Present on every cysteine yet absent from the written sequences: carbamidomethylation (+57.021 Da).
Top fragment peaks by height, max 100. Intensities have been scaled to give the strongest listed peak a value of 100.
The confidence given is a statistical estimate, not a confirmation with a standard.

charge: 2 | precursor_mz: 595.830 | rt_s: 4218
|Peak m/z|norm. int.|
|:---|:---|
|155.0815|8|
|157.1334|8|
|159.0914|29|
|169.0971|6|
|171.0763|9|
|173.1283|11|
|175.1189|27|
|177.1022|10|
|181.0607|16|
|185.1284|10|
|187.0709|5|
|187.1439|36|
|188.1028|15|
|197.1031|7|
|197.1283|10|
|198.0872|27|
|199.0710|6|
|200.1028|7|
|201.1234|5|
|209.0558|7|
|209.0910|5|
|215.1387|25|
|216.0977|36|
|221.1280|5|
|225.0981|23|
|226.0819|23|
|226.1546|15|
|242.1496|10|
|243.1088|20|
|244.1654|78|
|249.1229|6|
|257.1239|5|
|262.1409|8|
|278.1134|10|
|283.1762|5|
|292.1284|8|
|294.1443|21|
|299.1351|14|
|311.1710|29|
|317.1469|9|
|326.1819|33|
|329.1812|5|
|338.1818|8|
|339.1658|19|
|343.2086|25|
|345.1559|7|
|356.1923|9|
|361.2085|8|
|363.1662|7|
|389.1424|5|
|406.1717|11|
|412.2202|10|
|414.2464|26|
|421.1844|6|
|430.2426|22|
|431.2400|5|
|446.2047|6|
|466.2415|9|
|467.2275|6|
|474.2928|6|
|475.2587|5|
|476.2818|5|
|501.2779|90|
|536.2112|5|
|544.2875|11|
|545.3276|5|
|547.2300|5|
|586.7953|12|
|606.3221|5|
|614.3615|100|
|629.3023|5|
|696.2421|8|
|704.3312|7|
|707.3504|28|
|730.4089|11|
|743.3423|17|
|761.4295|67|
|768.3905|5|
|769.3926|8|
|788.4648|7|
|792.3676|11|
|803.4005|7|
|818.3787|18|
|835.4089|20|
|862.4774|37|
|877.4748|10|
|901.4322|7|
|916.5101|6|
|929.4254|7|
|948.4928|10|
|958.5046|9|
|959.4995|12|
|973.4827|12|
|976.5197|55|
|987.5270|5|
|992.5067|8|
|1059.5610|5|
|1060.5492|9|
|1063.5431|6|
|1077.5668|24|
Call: ITNTFLSAPAR [0.99]
PTMs: none; Formula: C53H87N15O16; Bonds covered: 9 of 10; Observed mass: 1189.645 Da
What each peak is: int(AP) at 169.0971, int(LS-CO) at 173.1283, y1 at 175.1189, a2 at 187.1439, int(TN-CO) at 188.1028, b2-H2O at 197.1283, int(TN-H2O) at 198.0872, int(LS) at 201.1234, b2 at 215.1387, int(TN) at 216.0977, int(TF-CO) at 221.1280, int(TF) at 249.1229, int(TNT-H2O) at 299.1351, b3-H2O at 311.1710, int(TNT) at 317.1469, y3-NH3 at 326.1819, b3 at 329.1812, y3 at 343.2086, int(NTF-H2O) at 345.1559, int(NTF) at 363.1662, b4-H2O at 412.2202, y4 at 414.2464, y5 at 501.2779, y6 at 614.3615, y7 at 761.4295, y8 at 862.4774, y9-H2O at 958.5046, y9-NH3 at 959.4995, y9 at 976.5197, y10-H2O at 1059.5610, y10-NH3 at 1060.5492, y10 at 1077.5668
Apparently also in the isolation window: GAADFNAALVDK (2+), giving b3 at 200.1028, y2 at 262.1409, y3 at 361.2085, y4 at 474.2928, y5 at 545.3276, y7 at 730.4089, y8 at 877.4748, y9 at 992.5067, y10 at 1063.5431

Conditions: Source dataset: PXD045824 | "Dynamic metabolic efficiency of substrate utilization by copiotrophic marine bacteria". The study's record names Alteromonas macleodii and Ruegeria pomeroyi DSS-3. Recorded for this sample: strain: DSS-3; material: cells; medium: glucose + acetate. The enzyme used for digestion was trypsin. The spectra were recorded on Orbitrap Fusion.